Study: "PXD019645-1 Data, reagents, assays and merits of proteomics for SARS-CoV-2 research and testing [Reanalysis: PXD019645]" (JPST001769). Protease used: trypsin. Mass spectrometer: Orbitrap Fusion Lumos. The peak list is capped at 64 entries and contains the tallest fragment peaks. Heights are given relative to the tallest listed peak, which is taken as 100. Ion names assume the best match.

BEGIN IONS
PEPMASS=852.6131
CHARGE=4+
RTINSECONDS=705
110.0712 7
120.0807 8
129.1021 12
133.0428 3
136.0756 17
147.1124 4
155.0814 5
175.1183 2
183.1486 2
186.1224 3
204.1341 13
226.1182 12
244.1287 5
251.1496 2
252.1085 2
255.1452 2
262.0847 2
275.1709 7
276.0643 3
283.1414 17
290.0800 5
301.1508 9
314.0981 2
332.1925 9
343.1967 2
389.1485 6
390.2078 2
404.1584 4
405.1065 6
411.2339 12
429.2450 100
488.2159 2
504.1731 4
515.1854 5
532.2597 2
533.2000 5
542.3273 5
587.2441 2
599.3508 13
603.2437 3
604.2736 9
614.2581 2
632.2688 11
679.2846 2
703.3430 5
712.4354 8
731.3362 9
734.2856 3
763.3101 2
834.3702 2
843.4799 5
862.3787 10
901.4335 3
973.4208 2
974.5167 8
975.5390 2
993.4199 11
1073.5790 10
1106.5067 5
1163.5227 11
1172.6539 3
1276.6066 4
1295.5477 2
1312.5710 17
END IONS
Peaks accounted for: [(175.1183, "y1"), (390.2078, "y3"), (679.2846, "y5"), (973.4208, "y7"), (1312.5710, "y10"), (1295.5477, "y10-NH3"), (283.1414, "a2"), (110.0712, "immonium H"), (120.0807, "immonium F"), (133.0428, "immonium C(cam)"), (136.0756, "immonium Y")]
Ranking: {"YFEM(+15.99)IHNVDDC(+57.02)GFSLNHPNQFFC(+57.02)ESQR": "toss-up"}
Measured neutral mass: 3406.423 Da